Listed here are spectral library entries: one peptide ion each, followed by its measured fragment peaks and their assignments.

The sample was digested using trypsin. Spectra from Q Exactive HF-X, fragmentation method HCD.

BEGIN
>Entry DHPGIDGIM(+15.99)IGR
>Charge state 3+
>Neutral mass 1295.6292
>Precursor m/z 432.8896
M/Z & int & Ion \\
120.08 & 396 &  \\
129.10 & 106 &  \\
133.09 & 1000 &  \\
136.08 & 192 &  \\
143.12 & 117 &  \\
155.08 & 81 &  \\
158.09 & 69 & y1-NH3 \\
169.14 & 70 &  \\
175.12 & 274 & y1 \\
177.11 & 447 &  \\
183.12 & 60 &  \\
183.15 & 407 &  \\
189.13 & 69 &  \\
197.13 & 63 &  \\
201.13 & 135 &  \\
205.10 & 72 &  \\
211.15 & 77 &  \\
214.64 & 160 & y4-CH4SO++ \\
217.14 & 310 &  \\
221.14 & 108 &  \\
225.10 & 71 & a2 \\
229.12 & 130 &  \\
232.14 & 395 & y2 \\
233.17 & 67 &  \\
245.13 & 236 &  \\
246.64 & 121 & y4++ \\
253.10 & 360 & b2 \\
278.12 & 66 &  \\
300.94 & 79 &  \\
320.13 & 328 &  \\
345.23 & 453 & y3 \\
360.18 & 433 &  \\
371.24 & 70 &  \\
380.20 & 95 & y7-H2O++ \\
383.20 & 83 & internal-PGID \\
401.25 & 76 &  \\
404.19 & 109 &  \\
407.17 & 83 & b4 \\
409.22 & 103 &  \\
415.26 & 449 &  \\
428.27 & 512 & y4-CH4SO \\
437.26 & 60 &  \\
440.22 & 99 & internal-PGIDG \\
475.23 & 241 &  \\
490.79 & 68 &  \\
492.27 & 661 & y4 \\
515.31 & 80 &  \\
520.26 & 77 & b5 \\
524.25 & 65 & b10-H2O++ \\
526.25 & 120 &  \\
528.29 & 68 &  \\
588.36 & 91 &  \\
622.30 & 301 &  \\
635.29 & 77 & b6 \\
637.38 & 148 &  \\
653.30 & 325 &  \\
673.32 & 90 &  \\
674.42 & 69 &  \\
692.31 & 430 & b7 \\
719.35 & 61 &  \\
752.40 & 100 &  \\
766.38 & 165 &  \\
777.39 & 59 &  \\
805.39 & 97 & b8 \\
END
ID confidence: 0.99

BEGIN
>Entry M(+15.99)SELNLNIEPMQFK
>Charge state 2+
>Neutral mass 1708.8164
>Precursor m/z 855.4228
M/Z & int & Ion \\
102.06 & 58 & imm(E) \\
110.07 & 55 &  \\
120.08 & 150 & imm(F) \\
129.10 & 219 & y1-H2O \\
130.09 & 80 & y1-NH3 \\
133.09 & 183 &  \\
136.08 & 127 &  \\
147.11 & 167 & y1 \\
159.09 & 66 &  \\
171.08 & 71 & b2-CH4SO \\
175.12 & 62 &  \\
177.11 & 67 &  \\
187.07 & 55 &  \\
193.10 & 79 &  \\
201.13 & 116 &  \\
207.08 & 99 & a2 \\
217.07 & 108 & b2-H2O \\
226.12 & 86 &  \\
228.14 & 90 & internal-LN \\
229.12 & 95 &  \\
235.08 & 603 & b2 \\
260.20 & 54 &  \\
261.16 & 67 &  \\
267.12 & 58 &  \\
294.18 & 200 & y2 \\
300.12 & 78 & b3-CH4SO \\
300.16 & 167 &  \\
300.94 & 108 &  \\
310.18 & 123 &  \\
346.11 & 83 & b3-H2O \\
357.16 & 162 & internal-PMQ \\
364.12 & 590 & b3 \\
405.22 & 62 & y3-NH3 \\
422.25 & 91 & y3 \\
459.19 & 74 & b4-H2O \\
477.21 & 152 & b4 \\
504.23 & 53 & internal-PMQF \\
573.25 & 61 & b5-H2O \\
574.22 & 77 & b5-NH3 \\
591.25 & 118 & b5 \\
640.34 & 54 & b6-CH4SO \\
650.34 & 1000 & y5 \\
670.39 & 122 &  \\
687.31 & 55 & b6-NH3 \\
704.33 & 149 & b6 \\
761.37 & 161 & y6-H2O \\
779.38 & 325 & y6 \\
839.91 & 102 &  \\
840.42 & 137 &  \\
846.44 & 86 &  \\
892.47 & 217 & y7 \\
902.03 & 109 &  \\
902.49 & 63 &  \\
914.45 & 91 & b8-NH3 \\
914.93 & 60 &  \\
920.48 & 66 &  \\
931.46 & 65 & b8 \\
989.49 & 59 & y8-NH3 \\
1006.51 & 464 & y8 \\
1024.52 & 116 &  \\
1119.60 & 229 & y9 \\
1233.64 & 310 & y10 \\
1339.76 & 128 &  \\
1346.73 & 182 & y11 \\
END
ID confidence: 0.99

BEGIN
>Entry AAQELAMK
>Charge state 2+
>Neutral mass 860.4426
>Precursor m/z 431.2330
M/Z & int & Ion \\
101.07 & 76 & imm(Q) \\
102.06 & 37 & imm(E) \\
104.05 & 53 & imm(M) \\
110.07 & 64 &  \\
115.09 & 212 & a2 \\
120.08 & 57 &  \\
129.10 & 178 & y1-H2O \\
130.09 & 92 & y1-NH3 \\
143.08 & 101 & b2 \\
146.07 & 43 &  \\
147.11 & 199 & y1 \\
158.09 & 38 &  \\
159.11 & 46 &  \\
173.13 & 1000 &  \\
175.12 & 151 &  \\
177.10 & 32 &  \\
187.15 & 110 &  \\
197.13 & 187 &  \\
200.14 & 40 &  \\
201.13 & 184 &  \\
215.14 & 256 &  \\
218.15 & 252 &  \\
225.13 & 50 &  \\
229.12 & 47 &  \\
243.14 & 68 &  \\
258.15 & 40 &  \\
266.16 & 48 &  \\
278.16 & 61 & y2 \\
284.18 & 128 &  \\
288.09 & 67 &  \\
323.19 & 60 &  \\
330.17 & 37 &  \\
349.19 & 67 & y3 \\
351.19 & 81 & y6-H2O++ \\
359.20 & 50 &  \\
373.71 & 498 &  \\
385.22 & 34 &  \\
390.20 & 209 &  \\
408.72 & 60 &  \\
419.24 & 67 &  \\
422.71 & 183 &  \\
425.21 & 41 &  \\
443.20 & 32 &  \\
456.26 & 78 &  \\
462.29 & 52 & y4 \\
486.25 & 42 &  \\
496.24 & 39 &  \\
505.23 & 459 &  \\
514.24 & 60 &  \\
533.29 & 50 &  \\
574.33 & 57 &  \\
591.33 & 103 & y5 \\
603.33 & 49 &  \\
618.32 & 205 &  \\
642.34 & 54 &  \\
644.36 & 35 &  \\
645.36 & 81 &  \\
646.37 & 112 &  \\
659.33 & 33 &  \\
660.35 & 450 &  \\
676.34 & 42 &  \\
702.36 & 86 & y6-NH3 \\
719.39 & 99 & y6 \\
790.42 & 41 & y7 \\
END
ID confidence: 0.99